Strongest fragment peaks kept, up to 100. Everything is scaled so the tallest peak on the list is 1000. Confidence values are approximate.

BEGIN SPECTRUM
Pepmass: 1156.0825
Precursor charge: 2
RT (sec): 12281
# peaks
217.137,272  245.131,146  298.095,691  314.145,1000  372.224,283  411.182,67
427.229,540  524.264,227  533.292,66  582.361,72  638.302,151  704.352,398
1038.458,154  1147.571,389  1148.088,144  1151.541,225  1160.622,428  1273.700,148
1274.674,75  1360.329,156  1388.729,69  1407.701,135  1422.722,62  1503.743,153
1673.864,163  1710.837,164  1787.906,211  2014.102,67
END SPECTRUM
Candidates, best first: {"HC[Carbamidomethyl]LLNGLDDIGLTLQDSDAIK": 0.99}
Formula: C98H163N27O35S
Monoisotopic mass: 2310.1526 Da
Intensity explained: 49%
Backbone bonds with an ion: 10 of 20
Order taken from the database: H1-C2, G6-L7, G11-T13, L14-D16, S17-K21
What each peak is:
- 298.10: b2
- 411.18: b3
- 524.26: b4
- 533.29: y5
- 638.30: b5
- 1038.46: b9
- 1147.57: prec-NH3 2+
- 1151.54: b10
- 1160.62: y11
- 1273.70: y12
- 1388.73: y13
- 1422.72: b13
- 1503.74: y14
- 1673.86: y16
- 1787.91: y17
- 2014.10: y19

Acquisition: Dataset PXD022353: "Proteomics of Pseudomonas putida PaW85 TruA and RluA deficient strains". In terms of species, the sample is from Pseudomonas putida KT2440. The sample: strain: PaW85 (KT2440 isogenic); material: whole cells; genotype: rluA deletion; medium: M9 glucose + casamino acids; time: mid-log phase. The digesting enzyme was trypsin. Instrument: LTQ Orbitrap XL.